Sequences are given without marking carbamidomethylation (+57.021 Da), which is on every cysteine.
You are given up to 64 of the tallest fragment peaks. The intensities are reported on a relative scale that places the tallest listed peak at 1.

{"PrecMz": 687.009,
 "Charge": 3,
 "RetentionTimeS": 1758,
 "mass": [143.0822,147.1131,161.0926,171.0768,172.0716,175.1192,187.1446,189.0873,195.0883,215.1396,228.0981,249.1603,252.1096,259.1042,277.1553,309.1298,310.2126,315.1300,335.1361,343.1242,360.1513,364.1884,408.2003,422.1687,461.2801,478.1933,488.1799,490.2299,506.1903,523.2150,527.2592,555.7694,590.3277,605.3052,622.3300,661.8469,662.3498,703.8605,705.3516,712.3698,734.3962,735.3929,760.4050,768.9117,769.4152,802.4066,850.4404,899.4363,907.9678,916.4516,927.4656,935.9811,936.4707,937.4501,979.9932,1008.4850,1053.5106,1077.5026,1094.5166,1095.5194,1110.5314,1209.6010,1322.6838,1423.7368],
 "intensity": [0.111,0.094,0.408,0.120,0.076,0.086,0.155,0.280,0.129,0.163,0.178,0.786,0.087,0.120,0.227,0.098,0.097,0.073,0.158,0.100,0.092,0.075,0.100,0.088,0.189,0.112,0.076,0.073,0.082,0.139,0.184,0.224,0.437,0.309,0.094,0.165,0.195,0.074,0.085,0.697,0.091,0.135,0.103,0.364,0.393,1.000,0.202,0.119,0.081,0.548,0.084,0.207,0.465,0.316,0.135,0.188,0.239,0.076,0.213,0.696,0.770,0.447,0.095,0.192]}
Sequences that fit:
* TSGNYITIVGHNPDEGKTR 0.99
Mods: none; Elemental formula: C87H139N27O31; Bonds covered: 14 of 18; Organism: Gibberella zeae; Neutral mass: 2058.005 Da; Order taken from the database: T1-S2, G3-N4, G16-T18
Peak annotations:
y1+ 175.1192
y4+ 461.2801
y5+ 590.3277
y6+ 705.3516
y7+ 802.4066
y8+ 916.4516
y9+ 1053.5106
y9++ 527.2592
y10+ 1110.5314
y10++ 555.7694
y11+ 1209.6010
y11++ 605.3052
y12+ 1322.6838
y12++ 661.8469
y13+ 1423.7368
y13++ 712.3698
y14++ 768.9117
y17++ 935.9811
b2+ 189.0873
b4+ 360.1513
b5+ 523.2150
b8+ 850.4404
y13-NH3++ 703.8605
y14-NH3++ 760.4050
y17-NH3++ 927.4656
b2-H2O+ 171.0768
b3-H2O+ 228.0981
b4-NH3+ 343.1242
b5-NH3+ 506.1903
a2+ 161.0926
int(GN) 172.0716
int(IT-CO) 187.1446
int(GH) 195.0883
int(IT) 215.1396
int(YI-CO) 249.1603
int(HN) 252.1096
int(SGN) 259.1042
int(YI) 277.1553
int(GHN) 309.1298
int(GNY) 335.1361
int(VGHN) 408.2003
int(SGNY) 422.1687
y12++ 13C 662.3498
y14++ 13C 769.4152

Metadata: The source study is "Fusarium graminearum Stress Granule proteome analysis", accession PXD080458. Source species: Fusarium graminearum. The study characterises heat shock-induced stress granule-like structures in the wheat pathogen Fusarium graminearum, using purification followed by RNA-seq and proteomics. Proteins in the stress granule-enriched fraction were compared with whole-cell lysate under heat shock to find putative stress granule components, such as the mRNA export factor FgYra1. The sample: extract: stress granule-enriched fraction. The peptides result from digestion with trypsin. MS/MS acquired on Q Exactive.